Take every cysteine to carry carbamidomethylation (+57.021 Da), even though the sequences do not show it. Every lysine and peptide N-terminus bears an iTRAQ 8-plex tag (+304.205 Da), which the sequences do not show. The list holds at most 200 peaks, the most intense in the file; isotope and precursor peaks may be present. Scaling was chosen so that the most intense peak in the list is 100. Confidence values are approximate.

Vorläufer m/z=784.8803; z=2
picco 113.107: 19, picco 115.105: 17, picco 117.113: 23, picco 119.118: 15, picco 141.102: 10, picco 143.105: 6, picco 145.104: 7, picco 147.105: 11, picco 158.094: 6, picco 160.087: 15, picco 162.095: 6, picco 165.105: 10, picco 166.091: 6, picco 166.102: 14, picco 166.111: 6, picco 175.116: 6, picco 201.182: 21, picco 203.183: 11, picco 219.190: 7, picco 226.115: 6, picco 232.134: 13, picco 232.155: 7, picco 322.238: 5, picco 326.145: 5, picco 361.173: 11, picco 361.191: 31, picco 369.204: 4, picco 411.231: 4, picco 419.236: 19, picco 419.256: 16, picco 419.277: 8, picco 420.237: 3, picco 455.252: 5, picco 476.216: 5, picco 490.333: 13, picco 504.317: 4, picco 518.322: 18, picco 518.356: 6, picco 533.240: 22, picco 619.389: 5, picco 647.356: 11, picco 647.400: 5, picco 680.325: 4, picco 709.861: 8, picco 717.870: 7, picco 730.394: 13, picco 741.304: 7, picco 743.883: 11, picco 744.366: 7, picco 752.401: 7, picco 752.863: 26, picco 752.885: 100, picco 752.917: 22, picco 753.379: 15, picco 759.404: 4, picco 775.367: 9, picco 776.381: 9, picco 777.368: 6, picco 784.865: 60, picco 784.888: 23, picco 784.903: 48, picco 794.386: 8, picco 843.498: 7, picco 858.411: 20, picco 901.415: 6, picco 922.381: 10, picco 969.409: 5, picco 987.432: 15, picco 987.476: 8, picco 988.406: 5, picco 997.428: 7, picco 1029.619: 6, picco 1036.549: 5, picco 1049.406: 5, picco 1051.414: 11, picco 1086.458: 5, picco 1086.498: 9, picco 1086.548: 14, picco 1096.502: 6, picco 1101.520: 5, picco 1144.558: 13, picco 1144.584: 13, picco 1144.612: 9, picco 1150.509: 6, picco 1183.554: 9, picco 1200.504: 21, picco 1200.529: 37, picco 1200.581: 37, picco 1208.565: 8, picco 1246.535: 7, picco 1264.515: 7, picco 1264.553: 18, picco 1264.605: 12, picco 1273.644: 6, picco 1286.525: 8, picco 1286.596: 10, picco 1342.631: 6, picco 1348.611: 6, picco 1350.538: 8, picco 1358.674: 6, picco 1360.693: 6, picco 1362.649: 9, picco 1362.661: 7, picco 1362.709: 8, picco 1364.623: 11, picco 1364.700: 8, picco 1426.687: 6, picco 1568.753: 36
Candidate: NVEM(+15.99)LEGDEGR (probable, 90%)
Mods: oxidation on M4 | Formula: C56[13C]7H105N18[15N]O25S | Precursor error: +0.4 ppm | From protein: hexokinase (HK1, A0ABI7Y7U3) | Protein positions: 831-841 | Organism: Felis catus | Precursor neutral mass: 1567.746 Da | Order not shown by the fragments: L5-E6, E9-G10
Peak labels:
| m/z | ion |
|---|---|
| 752.885 | precursor-CH4SO++ |
| 1568.753 | precursor |
| 117.113 | reporter ion |
| 533.240 | y5 |
| 113.107 | reporter ion |
| 518.322 | b2 |
| 115.105 | reporter ion |
| 419.256 | b1 |
| 987.432 | y9-CH4SO |
| 119.118 | reporter ion |
| 490.333 | a2 |
| 1144.584 | b8-CH4SO |
| 647.356 | b3 |
| 922.381 | y8 |
| 775.367 | y7 |
| 776.381 | precursor-NH3++ |
| 1086.498 | y10-CH4SO |
| 794.386 | b4 |
| 1208.565 | b8 |
| 158.094 | y1-NH3 |
| 1150.509 | y10 |
| 175.116 | y1 |
| 777.368 | b4-NH3 |
| 1036.549 | b6 |
| 476.216 | y4 |

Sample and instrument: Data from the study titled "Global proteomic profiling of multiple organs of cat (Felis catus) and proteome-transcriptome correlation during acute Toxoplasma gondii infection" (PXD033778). The sample is from Felis catus. Sample details: time: 7 days post-infection. The protein sample was treated with trypsin for digestion. The spectra were recorded on TripleTOF 5600.